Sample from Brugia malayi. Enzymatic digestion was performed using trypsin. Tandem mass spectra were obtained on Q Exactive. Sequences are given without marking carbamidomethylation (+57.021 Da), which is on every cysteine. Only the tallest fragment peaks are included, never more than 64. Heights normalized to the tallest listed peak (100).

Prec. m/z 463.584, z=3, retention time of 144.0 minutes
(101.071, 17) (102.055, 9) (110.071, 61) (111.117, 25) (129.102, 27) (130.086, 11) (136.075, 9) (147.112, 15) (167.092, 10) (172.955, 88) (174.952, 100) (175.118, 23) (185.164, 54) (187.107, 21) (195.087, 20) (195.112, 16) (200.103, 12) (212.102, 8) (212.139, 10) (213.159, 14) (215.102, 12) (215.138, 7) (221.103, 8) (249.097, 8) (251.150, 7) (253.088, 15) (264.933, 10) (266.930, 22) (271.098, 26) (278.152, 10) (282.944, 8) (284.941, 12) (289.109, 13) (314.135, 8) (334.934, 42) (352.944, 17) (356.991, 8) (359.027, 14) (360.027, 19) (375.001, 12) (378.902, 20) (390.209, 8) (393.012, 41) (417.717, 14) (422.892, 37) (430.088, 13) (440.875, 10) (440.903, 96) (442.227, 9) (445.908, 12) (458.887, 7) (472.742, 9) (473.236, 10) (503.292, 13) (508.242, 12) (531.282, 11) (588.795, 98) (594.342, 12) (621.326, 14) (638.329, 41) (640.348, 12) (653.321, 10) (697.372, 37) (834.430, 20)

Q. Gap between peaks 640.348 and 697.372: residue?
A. The residue mass of glycine (G) is 57.021, which matches the gap of 57.024.

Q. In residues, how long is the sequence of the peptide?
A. Number of residues: 12.

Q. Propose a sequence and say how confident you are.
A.
  IVDVQHGHLTNR | 99%

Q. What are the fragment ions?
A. 175.118 -> y1 | 390.209 -> y3 | 503.292 -> y4 | 640.348 -> y5 | 697.372 -> y6 | 834.430 -> y7 | 417.717 -> y7^2 | 531.282 -> y9^2 | 588.795 -> y10^2 | 638.329 -> y11^2 | 213.159 -> b2 | 472.742 -> y8-H2O^2 | 473.236 -> y8-NH3^2 | 185.164 -> a2 | 442.227 -> internal VDVQ | 101.071 -> immonium Q | 110.071 -> immonium H

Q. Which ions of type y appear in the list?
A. y1, y3, y4, y5, y6, y7, y9, y10 and y11.

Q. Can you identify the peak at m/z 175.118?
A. m/z 175.118 = y1; the last residue (R), charge 1+.